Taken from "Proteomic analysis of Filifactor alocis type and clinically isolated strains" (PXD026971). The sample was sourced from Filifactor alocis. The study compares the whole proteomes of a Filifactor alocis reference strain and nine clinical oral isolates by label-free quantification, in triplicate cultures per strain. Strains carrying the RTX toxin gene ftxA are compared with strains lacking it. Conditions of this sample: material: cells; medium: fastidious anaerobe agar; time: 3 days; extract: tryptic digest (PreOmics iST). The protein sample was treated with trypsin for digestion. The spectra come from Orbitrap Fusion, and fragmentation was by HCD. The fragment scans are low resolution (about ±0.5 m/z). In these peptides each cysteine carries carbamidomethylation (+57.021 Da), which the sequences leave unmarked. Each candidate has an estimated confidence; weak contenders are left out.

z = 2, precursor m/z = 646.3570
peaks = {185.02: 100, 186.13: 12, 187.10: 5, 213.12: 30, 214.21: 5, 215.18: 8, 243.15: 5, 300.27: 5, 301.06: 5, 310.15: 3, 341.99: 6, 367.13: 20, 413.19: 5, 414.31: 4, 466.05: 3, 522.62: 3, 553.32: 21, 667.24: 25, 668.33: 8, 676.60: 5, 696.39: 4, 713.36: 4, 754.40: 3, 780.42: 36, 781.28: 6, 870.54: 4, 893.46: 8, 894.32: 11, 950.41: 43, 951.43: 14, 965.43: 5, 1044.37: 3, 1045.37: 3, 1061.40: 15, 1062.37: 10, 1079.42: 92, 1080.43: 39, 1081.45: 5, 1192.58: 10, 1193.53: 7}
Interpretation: VIEGLLNWGYK
Confidence: 0.99
PTMs: none | Formula: C62H94N14O16 | Bond coverage: 9 of 10 | Taxon: Filifactor alocis | Measured neutral mass: 1290.699 Da
Matched peaks: 185.02 -> a2+, 213.12 -> b2+, 310.15 -> y2+, 367.13 -> y3+, 553.32 -> y4+, 667.24 -> y5+, 668.33 -> y5+ isotope, 780.42 -> y6+, 781.28 -> y6+ isotope, 893.46 -> y7+, 950.41 -> y8+, 951.43 -> y8+ isotope, 965.43 -> b9-NH3+, 1061.40 -> y9-H2O+, 1062.37 -> y9-H2O+ isotope, 1079.42 -> y9+, 1080.43 -> y9+ isotope, 1192.58 -> y10+, 1193.53 -> y10+ isotope